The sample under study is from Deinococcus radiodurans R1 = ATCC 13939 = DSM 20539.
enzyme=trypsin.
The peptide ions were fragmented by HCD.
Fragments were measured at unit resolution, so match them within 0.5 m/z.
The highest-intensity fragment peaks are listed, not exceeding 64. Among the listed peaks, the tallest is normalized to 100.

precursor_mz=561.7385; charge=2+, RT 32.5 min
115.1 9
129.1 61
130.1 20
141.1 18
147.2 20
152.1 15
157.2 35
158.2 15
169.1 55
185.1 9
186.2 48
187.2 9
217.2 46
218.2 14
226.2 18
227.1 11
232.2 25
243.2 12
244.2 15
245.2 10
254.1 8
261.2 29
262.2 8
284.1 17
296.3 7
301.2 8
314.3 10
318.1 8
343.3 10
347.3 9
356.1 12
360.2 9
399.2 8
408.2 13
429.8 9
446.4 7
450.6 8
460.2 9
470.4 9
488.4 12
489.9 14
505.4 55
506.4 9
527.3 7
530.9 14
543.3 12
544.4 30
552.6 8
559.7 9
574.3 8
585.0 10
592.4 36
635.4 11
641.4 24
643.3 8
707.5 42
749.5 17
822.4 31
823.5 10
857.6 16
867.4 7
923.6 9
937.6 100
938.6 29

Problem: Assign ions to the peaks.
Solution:
937.6	y(8)
129.1	y(1)-H2O
505.4	y(4)
169.1	b(2)-NH3
186.2	b(2)
707.5	y(6)
592.4	y(5)
822.4	y(7)
261.2	y(2)
938.6	y(8) 13C
147.2	y(1)
284.1	b(3)-NH3
244.2	y(2)-NH3
408.2	y(3)
243.2	y(2)-H2O
823.5	y(7) 13C
506.4	y(4) 13C
574.3	y(5)-H2O
399.2	b(4)-NH3
301.2	b(3)

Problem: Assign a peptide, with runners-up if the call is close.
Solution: GQDDDSPFNK
Confidence in the match: confident

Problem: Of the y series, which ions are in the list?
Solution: y1, y2, y3, y4, y5, y6, y7 and y8.

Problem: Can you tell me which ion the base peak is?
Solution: The ion at m/z 937.6 is y(8), corresponding to the last 8 residues (DDDSPFNK), charge 1+.

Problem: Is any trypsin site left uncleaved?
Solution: Missed cleavages: none.